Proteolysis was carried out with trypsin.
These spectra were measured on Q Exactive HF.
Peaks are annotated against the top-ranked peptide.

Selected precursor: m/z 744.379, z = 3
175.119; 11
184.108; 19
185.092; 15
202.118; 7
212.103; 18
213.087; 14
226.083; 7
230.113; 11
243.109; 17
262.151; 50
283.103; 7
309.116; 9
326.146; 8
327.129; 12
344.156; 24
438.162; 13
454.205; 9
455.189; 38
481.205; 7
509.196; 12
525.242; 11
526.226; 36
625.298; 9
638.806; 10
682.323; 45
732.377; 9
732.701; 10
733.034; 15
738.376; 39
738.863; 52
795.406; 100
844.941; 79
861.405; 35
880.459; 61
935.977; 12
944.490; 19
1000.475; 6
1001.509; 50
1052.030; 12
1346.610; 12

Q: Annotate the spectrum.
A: 795.406 = y14^2; 844.941 = y15^2; 880.459 = y16^2; 738.863 = y13^2; 1001.509 = y18^2; 262.151 = y2; 682.323 = y12^2; 738.376 = p-H2O^3; 455.189 = b4-NH3; 526.226 = b5-NH3; 861.405 = y8; 344.156 = b3; 944.490 = y17^2; 212.103 = b2-H2O; 243.109 = internal-NQ; 213.087 = b2-NH3; 1052.030 = y19^2; 327.129 = b3-NH3; 1346.610 = y12-NH3; 935.977 = y17-NH3^2; 230.113 = b2; 525.242 = b5-H2O; 175.119 = y1; 638.806 = y11^2; 454.205 = b4-H2O; 625.298 = b6-NH3; 326.146 = b3-H2O; 202.118 = a2; 1000.475 = y9-NH3

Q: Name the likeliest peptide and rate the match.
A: QTNQAVLISMQRPGSQTESR
Certainty: secure

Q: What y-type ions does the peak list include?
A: y1, y2, y8, y11, y12, y13, y14, y15, y16, y17, y18 and y19.

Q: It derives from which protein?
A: Uncharacterized protein (DPMN_108715, A0A9D4K9F4), residues 931 to 950.